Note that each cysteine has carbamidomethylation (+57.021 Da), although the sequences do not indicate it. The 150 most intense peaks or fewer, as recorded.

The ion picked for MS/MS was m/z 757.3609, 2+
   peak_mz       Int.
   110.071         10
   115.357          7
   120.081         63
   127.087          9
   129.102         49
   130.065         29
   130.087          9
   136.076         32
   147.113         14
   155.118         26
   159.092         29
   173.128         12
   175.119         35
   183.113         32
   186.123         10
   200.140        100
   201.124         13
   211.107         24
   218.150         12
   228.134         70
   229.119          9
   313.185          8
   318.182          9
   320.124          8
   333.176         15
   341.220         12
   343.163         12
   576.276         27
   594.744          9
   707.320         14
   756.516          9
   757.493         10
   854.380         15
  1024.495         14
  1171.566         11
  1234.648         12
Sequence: NLDFGLFMGWDAK, probability 0.99
Modified residues: none | Elemental formula: C71H100N16O19S | Monoisotopic mass: 1512.7071 Da | Error: +0.1 ppm | Intensity explained: 66% | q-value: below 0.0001 | Order not shown by the fragments: N1-L2, G5-L6, G9-W10
Fragment ions: [(147.113, "y1"), (218.150, "y2"), (333.176, "y3"), (576.276, "y5"), (707.320, "y6"), (854.380, "y7"), (1024.495, "y9"), (1171.566, "y10"), (228.134, "b2"), (343.163, "b3"), (129.102, "y1-H2O"), (130.087, "y1-NH3"), (201.124, "y2-NH3"), (211.107, "b2-NH3"), (200.140, "a2"), (229.119, "LD internal"), (318.182, "FGL internal"), (320.124, "DFG internal"), (120.081, "immonium F"), (159.092, "immonium W")]

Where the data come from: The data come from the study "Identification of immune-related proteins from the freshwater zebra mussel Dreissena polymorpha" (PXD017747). The specimen is from Dreissena polymorpha. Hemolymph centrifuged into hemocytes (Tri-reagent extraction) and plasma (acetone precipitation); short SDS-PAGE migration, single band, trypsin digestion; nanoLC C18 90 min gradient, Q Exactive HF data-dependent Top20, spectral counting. Proteins were digested with trypsin. MS instrument: Q Exactive HF.